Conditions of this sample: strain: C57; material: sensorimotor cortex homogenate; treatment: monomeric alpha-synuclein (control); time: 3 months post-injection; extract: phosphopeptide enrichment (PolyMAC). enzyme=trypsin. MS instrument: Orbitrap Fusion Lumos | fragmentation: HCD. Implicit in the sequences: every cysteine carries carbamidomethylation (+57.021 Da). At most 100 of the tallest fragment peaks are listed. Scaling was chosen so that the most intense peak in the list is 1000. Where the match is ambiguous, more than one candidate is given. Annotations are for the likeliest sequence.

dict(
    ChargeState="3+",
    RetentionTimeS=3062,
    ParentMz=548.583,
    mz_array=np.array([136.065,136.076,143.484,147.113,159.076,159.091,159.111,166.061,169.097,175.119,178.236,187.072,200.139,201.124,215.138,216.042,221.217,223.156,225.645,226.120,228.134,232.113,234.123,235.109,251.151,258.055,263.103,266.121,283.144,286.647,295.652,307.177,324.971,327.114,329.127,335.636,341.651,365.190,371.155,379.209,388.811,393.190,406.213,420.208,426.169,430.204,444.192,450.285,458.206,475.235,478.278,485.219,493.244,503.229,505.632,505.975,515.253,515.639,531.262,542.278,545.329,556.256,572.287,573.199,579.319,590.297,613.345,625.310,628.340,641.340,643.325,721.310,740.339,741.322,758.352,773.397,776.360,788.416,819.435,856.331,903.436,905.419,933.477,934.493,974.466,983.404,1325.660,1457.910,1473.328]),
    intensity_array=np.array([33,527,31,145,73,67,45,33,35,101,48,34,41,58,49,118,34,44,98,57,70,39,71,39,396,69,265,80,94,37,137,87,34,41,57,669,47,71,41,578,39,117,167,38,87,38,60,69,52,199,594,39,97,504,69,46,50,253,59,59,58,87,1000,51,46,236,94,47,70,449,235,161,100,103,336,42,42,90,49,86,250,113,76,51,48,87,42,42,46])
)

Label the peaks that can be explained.
y1 (147.113) | y3 (406.213) | y5^2 (335.636) | y6^2 (371.155) | y7 (856.331) | b2 (251.151) | b3 (379.209) | b4 (478.278) | b5 (641.340) | b6 (788.416) | b7 (903.436) | b8 (974.466) | y4-98 (475.235) | y5-98 (572.287) | y5-98^2 (286.647) | y6-98 (643.325) | y7-98 (758.352) | y8-98 (905.419) | a2 (223.156) | a4 (450.285) | a5 (613.345) | int. DA-28 (159.076) | int. AP (169.097) | int. DA (187.072) | int. QV-28 (200.139) | int. QV (228.134) | int. FD-28 (235.109) | int. FD (263.103) | int. YFD (426.169) | imm Y (136.076)

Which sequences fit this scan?
LHQVYFDAPS(ph)CVK (99%)